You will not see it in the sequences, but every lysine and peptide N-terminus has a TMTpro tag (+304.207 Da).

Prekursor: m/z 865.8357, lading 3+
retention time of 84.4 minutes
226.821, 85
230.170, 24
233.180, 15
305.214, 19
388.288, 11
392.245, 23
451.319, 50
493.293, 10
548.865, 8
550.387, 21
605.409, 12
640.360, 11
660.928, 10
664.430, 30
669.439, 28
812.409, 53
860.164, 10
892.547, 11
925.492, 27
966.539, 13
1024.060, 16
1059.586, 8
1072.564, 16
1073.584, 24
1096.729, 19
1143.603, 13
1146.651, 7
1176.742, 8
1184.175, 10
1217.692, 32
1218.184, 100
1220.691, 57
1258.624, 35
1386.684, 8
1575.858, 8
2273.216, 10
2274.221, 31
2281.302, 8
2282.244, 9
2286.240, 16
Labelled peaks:
- y1, 451.319
- y2, 550.387
- y3, 664.430
- y4, 1096.729
- y4++, 548.865
- y5++, 605.409
- y6++, 669.439
- y10++, 892.547
- b1, 392.245
- b2, 493.293
- b3, 640.360
- b5, 812.409
- b6, 925.492
- b7, 1072.564
- b8, 1143.603
- b9, 1258.624
- b10, 1386.684
- b12++, 966.539
- y6-NH3++, 660.928
- precursor-NH3+++, 860.164
- whole tag, 305.214
Match: STFGDLFADQLKNVK (near certain)
Formula: C100[13C]21H194N22[15N]6O33; Mass error: -1.4 ppm; Matched intensity: 47%; Backbone bonds with an ion: 13 of 14; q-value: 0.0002; Protein: Small ribosomal subunit protein bS1 (rpsA, Q6MP05); Location: 577-591; Protein's organism: Bdellovibrio bacteriovorus; Observed mass: 2594.485 Da; Residues the ladder does not order: G4-D5

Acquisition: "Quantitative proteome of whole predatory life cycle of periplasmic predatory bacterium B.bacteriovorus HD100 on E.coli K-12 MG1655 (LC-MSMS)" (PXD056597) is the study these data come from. The sample material stems from Bdellovibrio bacteriovorus HD100. Cell pellets boiled in SDS/DTT, SP3 cleanup, trypsin digestion, TMTpro 18-plex labelling with pooled reference, high-pH reversed-phase prefractionation into 9 pools, nano-LC C18 DDA on Orbitrap with HCD. Sample conditions: strain: HD100 and K-12 MG1655; material: cell pellet; genotype: wild type; medium: Ca/HEPES buffer. Proteolysis: trypsin. Instrument used: Orbitrap Fusion Lumos.